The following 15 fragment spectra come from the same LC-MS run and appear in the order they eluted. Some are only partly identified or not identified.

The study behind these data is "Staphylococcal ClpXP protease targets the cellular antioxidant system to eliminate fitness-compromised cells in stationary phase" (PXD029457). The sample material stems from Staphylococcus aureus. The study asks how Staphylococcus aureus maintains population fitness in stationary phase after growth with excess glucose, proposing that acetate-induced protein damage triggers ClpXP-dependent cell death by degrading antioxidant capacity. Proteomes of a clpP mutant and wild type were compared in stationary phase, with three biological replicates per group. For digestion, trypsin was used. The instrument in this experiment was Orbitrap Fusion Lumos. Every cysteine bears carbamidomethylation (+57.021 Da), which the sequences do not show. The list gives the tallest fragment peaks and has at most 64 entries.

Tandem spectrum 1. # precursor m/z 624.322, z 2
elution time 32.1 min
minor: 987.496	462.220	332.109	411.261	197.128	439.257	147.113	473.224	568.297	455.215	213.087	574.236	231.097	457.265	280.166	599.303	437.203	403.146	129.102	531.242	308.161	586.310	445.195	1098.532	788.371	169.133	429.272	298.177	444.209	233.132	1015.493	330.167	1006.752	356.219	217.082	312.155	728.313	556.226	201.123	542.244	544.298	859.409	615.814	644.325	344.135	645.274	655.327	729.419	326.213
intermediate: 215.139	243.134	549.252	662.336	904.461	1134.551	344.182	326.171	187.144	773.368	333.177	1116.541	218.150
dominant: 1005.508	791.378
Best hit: IETIEISEDAK
Match probability: 99%
Residues whose order the peaks leave open: none
Matched peaks: 147.113 (y1 +K), 218.150 (y2 +A), 333.177 (y3 +D), 462.220 (y4 +E), 549.252 (y5 +S), 662.336 (y6 +I), 791.378 (y7 +E), 904.461 (y8 +I), 1005.508 (y9 +T), 1134.551 (y10 +E), 243.134 (b2 +IE), 344.182 (b3 +T), 457.265 (b4 +I), 586.310 (b5 +E), 129.102 (y1-18), 201.123 (y2-17), 444.209 (y4-18), 445.195 (y4-17), 531.242 (y5-18), 644.325 (y6-18), 773.368 (y7-18), 987.496 (y9-18), 1116.541 (y10-18), 326.171 (b3-18), 439.257 (b4-18), 568.297 (b5-18), 215.139 (a2), 429.272 (a4), 615.814 (precursor-17(2+)), 213.087 (int. ET-18), 217.082 (int. SE), 231.097 (int. ET), 312.155 (int. EIS-18), 330.167 (int. EIS), 332.109 (int. SED), 356.219 (int. IEI), 403.146 (int. SEDA), 473.224 (int. ETIE)

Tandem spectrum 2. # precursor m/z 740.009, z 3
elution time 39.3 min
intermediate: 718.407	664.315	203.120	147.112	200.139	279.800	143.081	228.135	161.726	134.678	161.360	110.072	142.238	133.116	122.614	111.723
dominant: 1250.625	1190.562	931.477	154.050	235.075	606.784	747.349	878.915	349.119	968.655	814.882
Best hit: SM[Oxidation]NIEVSNHMQALEDDQIK
Match probability: 90%
Residues whose order the peaks leave open: S1-M2, E5-N8, M10-Q11, A12-L13, E14-I18
Matched peaks: 147.112 (y1 +K), 747.349 (y6), 931.477 (y8 +AL), 1190.562 (y10 +MQ), 664.315 (y11(2+) +H), 878.915 (y15(2+)), 235.075 (b2 +SM[Oxidation]), 349.119 (b3 +N), 200.139 (int. NI-28), 228.135 (int. NI), 110.072 (immonium H)

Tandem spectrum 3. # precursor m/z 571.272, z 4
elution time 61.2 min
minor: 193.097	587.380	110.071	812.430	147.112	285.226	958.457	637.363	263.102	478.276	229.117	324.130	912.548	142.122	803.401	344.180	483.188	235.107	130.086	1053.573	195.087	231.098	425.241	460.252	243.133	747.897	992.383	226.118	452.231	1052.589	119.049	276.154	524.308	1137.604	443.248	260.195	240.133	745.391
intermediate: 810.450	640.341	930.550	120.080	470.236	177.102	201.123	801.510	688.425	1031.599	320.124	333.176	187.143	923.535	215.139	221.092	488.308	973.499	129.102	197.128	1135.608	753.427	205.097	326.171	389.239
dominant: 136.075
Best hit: YGFDIEDDKM[Oxidation]EIGIGIHGEK
Match probability: 99%
Residues whose order the peaks leave open: Y1-G2, F3-D4, I5-D8, K9-M10, G15-I16
Matched peaks: 147.112 (y1 +K), 276.154 (y2 +E), 333.176 (y3 +G), 470.236 (y4 +H), 640.341 (y6 +GI), 753.427 (y7 +I), 810.450 (y8 +G), 923.535 (y9 +I), 1052.589 (y10 +E), 443.248 (y12(3+) +KM[Oxidation]), 221.092 (b2 +YG), 483.188 (b4 +FD), 129.102 (y1-18), 130.086 (y1-17), 452.231 (y4-18), 1135.608 (y11-64), 193.097 (a2), 177.102 (int. GF-28), 195.087 (int. HG), 201.123 (int. DI-28), 205.097 (int. GF), 215.139 (int. IE-28), 229.117 (int. DI), 235.107 (int. FD-28), 243.133 (int. IE), 263.102 (int. FD), 320.124 (int. GFD), 324.130 (int. HGE), 110.071 (immonium H), 120.080 (immonium F), 136.075 (immonium Y)

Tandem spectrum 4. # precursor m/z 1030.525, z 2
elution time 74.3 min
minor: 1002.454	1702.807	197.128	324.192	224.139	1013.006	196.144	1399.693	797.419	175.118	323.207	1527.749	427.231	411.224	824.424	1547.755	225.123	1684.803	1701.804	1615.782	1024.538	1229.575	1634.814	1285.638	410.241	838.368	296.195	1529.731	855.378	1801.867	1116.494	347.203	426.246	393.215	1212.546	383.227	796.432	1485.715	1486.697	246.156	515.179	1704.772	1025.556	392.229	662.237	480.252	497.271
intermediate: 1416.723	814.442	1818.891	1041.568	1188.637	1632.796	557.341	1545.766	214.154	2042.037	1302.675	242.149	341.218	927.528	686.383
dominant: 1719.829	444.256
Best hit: QLVSSENNFNIQELPTAR
Match probability: 99%
Residues whose order the peaks leave open: Q1-L2
Matched peaks: 175.118 (y1 +R), 246.156 (y2 +A), 347.203 (y3 +T), 444.256 (y4 +P), 557.341 (y5 +L), 686.383 (y6 +E), 814.442 (y7 +Q), 927.528 (y8 +I), 1041.568 (y9 +N), 1188.637 (y10 +F), 1302.675 (y11 +N), 1416.723 (y12 +N), 1545.766 (y13 +E), 1632.796 (y14 +S), 1719.829 (y15 +S), 1818.891 (y16 +V), 242.149 (b2 +QL), 341.218 (b3 +V), 426.246 (y4-18), 427.231 (y4-17), 796.432 (y7-18), 797.419 (y7-17), 1024.538 (y9-17), 1399.693 (y12-17), 1527.749 (y13-18), 1615.782 (y14-17), 1701.804 (y15-18), 1702.807 (y15-17), 1801.867 (y16-17), 224.139 (b2-18), 225.123 (b2-17), 323.207 (b3-18), 324.192 (b3-17), 410.241 (b4-18), 411.224 (b4-17), 497.271 (b5-18), 855.378 (b8-17), 1002.454 (b9-17), 1116.494 (b10-17), 1229.575 (b11-17), 214.154 (a2), 383.227 (int. LPTA)

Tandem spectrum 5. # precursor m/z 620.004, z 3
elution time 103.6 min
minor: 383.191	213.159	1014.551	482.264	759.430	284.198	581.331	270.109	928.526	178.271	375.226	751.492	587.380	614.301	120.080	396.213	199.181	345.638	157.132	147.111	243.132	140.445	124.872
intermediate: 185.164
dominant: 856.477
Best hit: VIAIDGFGASAPGDLVVEK
Match probability: 90%
Residues whose order the peaks leave open: V1-I2, I4-A9, S10-A11, G13-D14, L15-V16, V17-E18
Matched peaks: 147.111 (y1 +K), 375.226 (y3 +VE), 587.380 (y5 +LV), 759.430 (y7 +GD), 856.477 (y8 +P), 1014.551 (y10 +SA), 213.159 (b2 +VI), 284.198 (b3 +A), 185.164 (a2), 270.109 (int. PGD), 383.191 (int. PGDL), 482.264 (int. PGDLV), 581.331 (int. PGDLVV), 120.080 (immonium F)

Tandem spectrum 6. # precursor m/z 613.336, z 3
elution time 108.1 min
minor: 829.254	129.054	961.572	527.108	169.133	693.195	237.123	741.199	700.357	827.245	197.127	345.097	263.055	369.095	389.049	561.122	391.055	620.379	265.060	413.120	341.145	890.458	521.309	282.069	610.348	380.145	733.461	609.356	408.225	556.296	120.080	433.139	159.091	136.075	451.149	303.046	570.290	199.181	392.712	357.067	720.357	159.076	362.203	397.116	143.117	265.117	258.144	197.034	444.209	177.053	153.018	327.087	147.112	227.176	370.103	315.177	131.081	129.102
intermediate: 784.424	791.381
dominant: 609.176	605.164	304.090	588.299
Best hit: SAVEIAELAGIPVPENTK
Match probability: 90%
Residues whose order the peaks leave open: S1-A2, E4-E7, L8-I11, P12-V13, P14-E15, N16-T17
Matched peaks: 147.112 (y1 +K), 362.203 (y3 +NT), 588.299 (y5 +PE), 784.424 (y7 +PV), 392.712 (y7(2+)), 159.076 (b2 +SA), 258.144 (b3 +V), 700.357 (b7), 129.102 (y1-18), 237.123 (y4-18(2+)), 570.290 (y5-18), 131.081 (a2), 341.145 (int. PEN)

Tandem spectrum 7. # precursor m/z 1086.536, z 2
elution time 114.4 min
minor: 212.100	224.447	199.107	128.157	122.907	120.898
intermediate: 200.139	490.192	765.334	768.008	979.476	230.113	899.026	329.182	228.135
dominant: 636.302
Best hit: NITQSLQFNFLTEPNYDK
Match probability: 90%
Residues whose order the peaks leave open: N1-I2, Q4-F10, L11-T12, P14-K18
Matched peaks: 636.302 (y5), 765.334 (y6 +E), 979.476 (y8 +LT), 228.135 (b2 +NI), 329.182 (b3 +T), 200.139 (a2), 230.113 (int. TQ), 490.192 (int. PNYD)

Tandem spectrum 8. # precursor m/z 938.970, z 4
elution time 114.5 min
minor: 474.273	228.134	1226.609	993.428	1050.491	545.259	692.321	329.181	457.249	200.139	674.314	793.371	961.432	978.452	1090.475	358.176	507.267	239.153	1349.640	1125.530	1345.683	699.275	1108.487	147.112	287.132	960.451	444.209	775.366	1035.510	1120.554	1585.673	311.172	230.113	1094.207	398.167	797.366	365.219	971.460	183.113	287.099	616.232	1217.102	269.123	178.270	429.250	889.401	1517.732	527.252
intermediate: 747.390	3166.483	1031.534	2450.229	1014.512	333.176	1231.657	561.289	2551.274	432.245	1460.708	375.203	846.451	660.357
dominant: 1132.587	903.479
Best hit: QVFVIPGNEAM[Oxidation]TPIAEVHTEISESDHQAILDFAK
Match probability: 90%
Residues whose order the peaks leave open: Q1-V2, P6-A10, P13-I14, A15-I21, S22-D31, F32-A33
Matched peaks: 147.112 (y1 +K), 365.219 (y3 +FA), 183.113 (y3(2+)), 1460.708 (y13), 1120.554 (y20(2+)), 2450.229 (y22 +PI), 2551.274 (y23 +T), 1349.640 (y24(2+) +M[Oxidation]), 3166.483 (y29), 228.134 (b2 +QV), 375.203 (b3 +F), 474.273 (b4 +V), 1226.609 (y11-18), 1217.102 (y22-17(2+)), 358.176 (b3-17), 457.249 (b4-17), 200.139 (a2), 269.123 (int. PGN), 398.167 (int. PGNE)

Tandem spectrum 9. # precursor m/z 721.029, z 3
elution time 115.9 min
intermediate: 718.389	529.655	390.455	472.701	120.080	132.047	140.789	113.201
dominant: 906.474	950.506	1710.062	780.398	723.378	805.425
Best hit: IQVGGSDQWGNITSGIELMR
Match probability: 60%
Could also be: anything else, 40%
Matched peaks: 718.389 (y6), 805.425 (y7 +S), 906.474 (y8 +T)

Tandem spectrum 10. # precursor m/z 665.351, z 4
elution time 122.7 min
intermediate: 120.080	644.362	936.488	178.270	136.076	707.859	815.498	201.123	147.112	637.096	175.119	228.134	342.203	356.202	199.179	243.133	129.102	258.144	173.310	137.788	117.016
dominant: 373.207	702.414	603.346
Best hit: SALQHAASVAAM[Oxidation]FLTTEAVVASIPEK
Match probability: 60%
Could also be: anything else, 40%
Matched peaks: 147.112 (y1 +K), 373.207 (y3 +PE), 644.362 (y6 +ASI), 936.488 (b10), 707.859 (b14(2+)), 129.102 (y1-18), 258.144 (y2-18), 120.080 (immonium F)

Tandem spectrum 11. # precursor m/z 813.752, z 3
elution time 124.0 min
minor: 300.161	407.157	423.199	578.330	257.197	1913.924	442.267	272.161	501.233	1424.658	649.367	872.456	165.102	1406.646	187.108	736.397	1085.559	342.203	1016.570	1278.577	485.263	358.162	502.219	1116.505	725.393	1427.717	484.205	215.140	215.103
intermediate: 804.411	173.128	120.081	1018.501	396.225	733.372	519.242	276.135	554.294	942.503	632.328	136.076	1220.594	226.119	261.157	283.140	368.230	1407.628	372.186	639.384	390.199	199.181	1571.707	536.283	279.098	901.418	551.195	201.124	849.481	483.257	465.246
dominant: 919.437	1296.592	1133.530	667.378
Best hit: LIDALEDLEDVQNVFHNVDLK
Match probability: 90%
Residues whose order the peaks leave open: L1-D3, A4-L5, E6-E9, D10-Q12, N13-V14, H16-K21
Matched peaks: 725.393 (y6), 872.456 (y7 +F), 1085.559 (y9 +NV), 1427.717 (y12 +DVQ), 1913.924 (y16), 342.203 (b3 +LID), 199.181 (a2), 120.081 (immonium F)

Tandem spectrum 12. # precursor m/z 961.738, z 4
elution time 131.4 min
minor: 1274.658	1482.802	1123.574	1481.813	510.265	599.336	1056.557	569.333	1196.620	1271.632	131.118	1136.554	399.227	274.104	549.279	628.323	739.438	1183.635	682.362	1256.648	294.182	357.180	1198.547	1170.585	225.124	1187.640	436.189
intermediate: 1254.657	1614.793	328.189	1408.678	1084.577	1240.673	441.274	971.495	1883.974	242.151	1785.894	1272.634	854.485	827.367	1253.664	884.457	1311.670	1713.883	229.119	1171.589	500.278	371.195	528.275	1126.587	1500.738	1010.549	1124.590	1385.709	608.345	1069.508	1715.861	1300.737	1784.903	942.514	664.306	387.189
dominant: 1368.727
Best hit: TGDLIVYTSADPVLQIAAHEDIIPLEELYDICEK
Match probability: 90%
Residues whose order the peaks leave open: T1-D3, Y7-D11, P12-V13, L14-I23, P24-L25, E27-L28, E33-K34
Matched peaks: 436.189 (y3 +CEK), 549.279 (y4 +I), 664.306 (y5 +D), 827.367 (y6 +Y), 1069.508 (y8 +EL), 1198.547 (y9 +E), 1408.678 (y11 +PL), 1256.648 (y21(2+)), 1785.894 (y31(2+)), 274.104 (b3 +TGD), 387.189 (b4 +L), 500.278 (b5 +I), 599.336 (b6 +V), 1136.554 (b11), 1784.903 (b32(2+)), 1614.793 (y28-17(2+)), 399.227 (int. GDLI)
Another precursor seems to contribute: DIVLIGAGVLSTTFGSMLK, charge 2, m/z 961.54; its peaks: 229.119 (b2), 328.189 (b3), 441.274 (b4), 682.362 (y6), 739.438 (b8), 884.457 (y8), 971.495 (y9), 1084.577 (y10), 1240.673 (y12), 1368.727 (y14), 1481.813 (y15)

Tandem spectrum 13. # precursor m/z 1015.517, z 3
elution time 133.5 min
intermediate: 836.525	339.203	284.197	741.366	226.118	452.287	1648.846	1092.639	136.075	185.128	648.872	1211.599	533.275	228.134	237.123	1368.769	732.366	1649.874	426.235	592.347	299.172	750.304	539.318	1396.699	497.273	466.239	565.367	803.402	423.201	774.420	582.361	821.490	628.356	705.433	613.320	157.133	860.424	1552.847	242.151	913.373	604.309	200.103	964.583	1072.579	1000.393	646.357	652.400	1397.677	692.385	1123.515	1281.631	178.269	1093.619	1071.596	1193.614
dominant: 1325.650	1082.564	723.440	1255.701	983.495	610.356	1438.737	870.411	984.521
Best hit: AIVISPGPGNPDDYPILNEVLEQFYQR
Match probability: 90%
Residues whose order the peaks leave open: A1-I2, I4-Y14, P15-I16, Y25-R27
Matched peaks: 466.239 (y3 +YQR), 613.320 (y4 +F), 741.366 (y5 +Q), 870.411 (y6 +E), 983.495 (y7 +L), 1082.564 (y8 +V), 1211.599 (y9 +E), 1325.650 (y10 +N), 1438.737 (y11 +L), 1648.846 (y13 +PI), 185.128 (b2 +AI), 284.197 (b3 +V), 1396.699 (b14), 533.275 (y8-17(2+)), 1193.614 (y9-18), 157.133 (a2), 423.201 (int. PGPGN), 136.075 (immonium Y)

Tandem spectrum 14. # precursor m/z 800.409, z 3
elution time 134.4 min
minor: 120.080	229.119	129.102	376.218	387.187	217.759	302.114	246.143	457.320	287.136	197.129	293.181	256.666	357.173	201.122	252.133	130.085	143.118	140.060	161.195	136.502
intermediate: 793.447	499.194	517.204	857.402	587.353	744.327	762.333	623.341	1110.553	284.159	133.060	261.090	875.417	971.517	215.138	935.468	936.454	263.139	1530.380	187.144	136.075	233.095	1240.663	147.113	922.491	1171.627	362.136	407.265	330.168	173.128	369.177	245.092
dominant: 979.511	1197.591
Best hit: METVETAIITISMGEGISEIFK
Match probability: 99%
Residues whose order the peaks leave open: M1-E2, V4-A7, I9-I11, G16-I17, S18-E19, I20-F21
Matched peaks: 147.113 (y1 +K), 407.265 (y3 +IF), 623.341 (y5 +SE), 793.447 (y7 +GI), 922.491 (y8 +E), 979.511 (y9 +G), 1110.553 (y10 +M), 1197.591 (y11 +S), 261.090 (b2 +ME), 362.136 (b3 +T), 762.333 (b7), 875.417 (b8 +I), 129.102 (y1-18), 130.085 (y1-17), 744.327 (b7-18), 857.402 (b8-18), 233.095 (a2), 173.128 (int. TV-28), 187.144 (int. IT-28), 197.129 (int. IT-18), 201.122 (int. TV), 215.138 (int. IT), 229.119 (int. VE), 330.168 (int. ETV), 387.187 (int. EGIS), 120.080 (immonium F)

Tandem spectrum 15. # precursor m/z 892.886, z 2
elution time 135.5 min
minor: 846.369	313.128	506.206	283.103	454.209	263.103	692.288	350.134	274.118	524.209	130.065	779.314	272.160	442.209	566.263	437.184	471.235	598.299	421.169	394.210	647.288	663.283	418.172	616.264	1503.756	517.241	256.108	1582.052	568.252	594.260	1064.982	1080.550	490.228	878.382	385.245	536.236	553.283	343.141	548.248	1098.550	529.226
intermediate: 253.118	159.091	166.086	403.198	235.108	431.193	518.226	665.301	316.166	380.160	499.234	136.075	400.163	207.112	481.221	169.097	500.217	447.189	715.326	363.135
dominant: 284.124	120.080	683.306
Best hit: IEAGM[Oxidation]PTVCSETCTGR
Match probability: 60%
Could also be: anything else, 40%
Matched peaks: 594.260 (y5), 518.226 (b5), 316.166 (y3-17), 500.217 (b5-18)